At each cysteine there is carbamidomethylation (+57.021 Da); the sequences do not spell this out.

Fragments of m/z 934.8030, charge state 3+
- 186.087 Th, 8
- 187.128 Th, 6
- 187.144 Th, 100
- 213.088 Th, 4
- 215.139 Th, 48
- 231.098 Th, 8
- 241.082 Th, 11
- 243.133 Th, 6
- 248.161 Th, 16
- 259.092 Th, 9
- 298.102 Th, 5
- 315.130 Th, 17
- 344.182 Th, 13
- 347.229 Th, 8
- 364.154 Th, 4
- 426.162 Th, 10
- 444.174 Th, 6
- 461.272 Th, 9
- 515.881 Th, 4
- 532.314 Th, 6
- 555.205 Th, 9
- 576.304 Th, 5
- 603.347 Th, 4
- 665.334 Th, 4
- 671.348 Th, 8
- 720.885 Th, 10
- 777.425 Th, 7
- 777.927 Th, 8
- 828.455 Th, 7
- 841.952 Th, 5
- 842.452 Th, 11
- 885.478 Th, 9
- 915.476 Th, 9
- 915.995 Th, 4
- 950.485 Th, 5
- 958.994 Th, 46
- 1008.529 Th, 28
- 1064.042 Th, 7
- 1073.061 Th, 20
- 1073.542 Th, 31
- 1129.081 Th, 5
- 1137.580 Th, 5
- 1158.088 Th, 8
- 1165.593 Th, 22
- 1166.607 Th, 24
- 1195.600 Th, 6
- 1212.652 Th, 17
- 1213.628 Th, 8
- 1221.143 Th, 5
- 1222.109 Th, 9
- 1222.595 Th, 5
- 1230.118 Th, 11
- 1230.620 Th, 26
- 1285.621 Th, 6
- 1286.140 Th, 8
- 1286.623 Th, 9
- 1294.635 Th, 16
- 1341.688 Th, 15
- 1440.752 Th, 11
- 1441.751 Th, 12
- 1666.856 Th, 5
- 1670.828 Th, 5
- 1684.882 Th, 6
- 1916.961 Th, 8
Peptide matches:
* TLEEGQEVSFEIVEGNRGPQAANVTK: secure
Modified residues: none; Formula: C119H192N34O44; Explained intensity: 73%; Bond coverage: 19 of 25; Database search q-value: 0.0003; Stretches of unproven order: T1-L2, G5-Q6, G15-R17, P19-Q20, T25-K26
Peaks accounted for: int. GQ = 186.087, a2 = 187.144, b2 = 215.139, int. EE-CO = 231.098, int. EE-H2O = 241.082, int. LE = 243.133, y2 = 248.161, int. EE = 259.092, int. EGQ = 315.130, b3 = 344.182, y3 = 347.229, int. EEGQ = 444.174, y4 = 461.272, y5 = 532.314, y6 = 603.347, y13²⁺ = 671.348, y14²⁺ = 720.885, y15²⁺ = 777.425, y15²⁺ 13C = 777.927, y8 = 828.455, y16²⁺ = 841.952, y9 = 885.478, y17²⁺ = 915.476, y18-NH3²⁺ = 950.485, y18²⁺ = 958.994, y19²⁺ = 1008.529, y20-H2O²⁺ = 1064.042, y20²⁺ = 1073.061, y22²⁺ = 1165.593, y12 = 1212.652, y23²⁺ = 1230.118, y23²⁺ 13C = 1230.620, y24-H2O²⁺ = 1285.621, y24²⁺ = 1294.635, y13 = 1341.688, y14 = 1440.752, y14 13C = 1441.751

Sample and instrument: The proteins had been digested by trypsin. Measured on Q Exactive HF (HCD).